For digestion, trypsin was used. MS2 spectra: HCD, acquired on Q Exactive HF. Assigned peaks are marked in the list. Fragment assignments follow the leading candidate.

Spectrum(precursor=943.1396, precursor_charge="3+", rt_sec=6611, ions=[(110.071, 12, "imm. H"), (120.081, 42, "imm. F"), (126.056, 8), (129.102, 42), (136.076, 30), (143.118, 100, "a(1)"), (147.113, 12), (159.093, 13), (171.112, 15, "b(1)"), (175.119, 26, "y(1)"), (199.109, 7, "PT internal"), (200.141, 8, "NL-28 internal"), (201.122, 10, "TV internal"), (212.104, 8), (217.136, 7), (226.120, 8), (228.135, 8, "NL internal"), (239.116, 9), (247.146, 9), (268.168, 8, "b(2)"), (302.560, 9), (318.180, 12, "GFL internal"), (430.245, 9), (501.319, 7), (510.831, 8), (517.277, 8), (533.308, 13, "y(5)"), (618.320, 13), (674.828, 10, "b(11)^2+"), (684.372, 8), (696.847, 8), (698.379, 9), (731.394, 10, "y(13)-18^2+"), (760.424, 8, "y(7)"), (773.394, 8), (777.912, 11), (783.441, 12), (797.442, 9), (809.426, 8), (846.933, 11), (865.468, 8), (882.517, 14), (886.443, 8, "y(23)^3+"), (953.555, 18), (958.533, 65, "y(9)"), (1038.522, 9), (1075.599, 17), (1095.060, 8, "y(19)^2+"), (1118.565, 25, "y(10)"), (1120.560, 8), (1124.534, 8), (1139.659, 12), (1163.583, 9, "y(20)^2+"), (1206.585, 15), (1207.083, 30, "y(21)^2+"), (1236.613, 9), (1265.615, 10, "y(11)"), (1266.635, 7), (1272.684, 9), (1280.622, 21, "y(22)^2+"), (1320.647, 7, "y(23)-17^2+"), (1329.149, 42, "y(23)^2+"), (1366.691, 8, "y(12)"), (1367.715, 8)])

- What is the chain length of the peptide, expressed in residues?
  The peptide is 24 residues long.

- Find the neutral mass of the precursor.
  That works out to 2826.397 Da: (m/z − 1.00728) × 3.

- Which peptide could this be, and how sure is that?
  (cam)-IPFSHSDRFGFLTFC(cam)PTNLGTTVR (confidence 0.85) or something unlisted (confidence 0.15)